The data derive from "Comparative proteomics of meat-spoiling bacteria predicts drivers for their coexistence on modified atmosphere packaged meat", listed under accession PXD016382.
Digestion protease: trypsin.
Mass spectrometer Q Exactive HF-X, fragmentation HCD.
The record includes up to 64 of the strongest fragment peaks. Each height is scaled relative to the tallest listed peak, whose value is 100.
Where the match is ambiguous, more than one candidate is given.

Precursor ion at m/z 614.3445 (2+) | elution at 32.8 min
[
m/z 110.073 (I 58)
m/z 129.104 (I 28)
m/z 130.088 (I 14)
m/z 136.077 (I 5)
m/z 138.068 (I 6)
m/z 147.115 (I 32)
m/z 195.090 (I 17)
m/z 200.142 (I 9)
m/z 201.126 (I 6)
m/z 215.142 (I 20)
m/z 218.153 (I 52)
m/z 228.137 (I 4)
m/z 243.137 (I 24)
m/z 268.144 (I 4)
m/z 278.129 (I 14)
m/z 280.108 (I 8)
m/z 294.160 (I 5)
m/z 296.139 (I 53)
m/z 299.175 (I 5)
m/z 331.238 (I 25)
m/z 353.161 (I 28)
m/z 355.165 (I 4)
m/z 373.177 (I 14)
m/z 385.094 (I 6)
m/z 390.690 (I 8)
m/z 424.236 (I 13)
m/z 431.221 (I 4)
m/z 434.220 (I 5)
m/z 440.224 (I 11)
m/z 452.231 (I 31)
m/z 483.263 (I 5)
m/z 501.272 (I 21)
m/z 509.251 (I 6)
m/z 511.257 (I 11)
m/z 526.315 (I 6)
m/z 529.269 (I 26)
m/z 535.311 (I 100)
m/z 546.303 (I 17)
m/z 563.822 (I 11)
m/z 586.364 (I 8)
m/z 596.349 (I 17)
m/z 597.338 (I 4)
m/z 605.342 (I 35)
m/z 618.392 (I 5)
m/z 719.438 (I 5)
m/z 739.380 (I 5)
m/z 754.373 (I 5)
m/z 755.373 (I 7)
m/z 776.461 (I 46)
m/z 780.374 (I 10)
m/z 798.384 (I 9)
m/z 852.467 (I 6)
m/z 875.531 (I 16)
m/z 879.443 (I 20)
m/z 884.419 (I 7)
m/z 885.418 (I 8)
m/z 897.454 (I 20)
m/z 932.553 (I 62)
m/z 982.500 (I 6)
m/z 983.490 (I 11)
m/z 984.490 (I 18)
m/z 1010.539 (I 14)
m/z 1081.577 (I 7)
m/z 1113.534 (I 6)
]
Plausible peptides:
  TGHGVGTTSVIAK | 0.99
Modified residues: none
Molecular formula: C52H90N16O18
Calculated monoisotopic mass: 1226.6619 Da
Error: +10.2 ppm
Bond coverage: 11 of 12
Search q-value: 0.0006
Organism: Carnobacterium divergens
Peak labels:
H immonium: 110.073
y1-18: 129.104
y1-17: 130.088
y1: 147.115
internal GH: 195.090
y2-18: 200.142
y2-17: 201.126
y2: 218.153
a3: 268.144
b3-18: 278.129
internal HGV: 294.160
b3: 296.139
y3: 331.238
b4: 353.161
b9-18^2+: 390.690
a5: 424.236
b5-18: 434.220
b10-18^2+: 440.224
b5: 452.231
b6: 509.251
y11^2+: 535.311
y12^2+: 563.822
precursor-18^2+: 605.342
y6: 618.392
y7: 719.438
y8: 776.461
b9-18: 780.374
b9: 798.384
y9: 875.531
b10-18: 879.443
b10: 897.454
y10: 932.553
b11: 1010.539
b12: 1081.577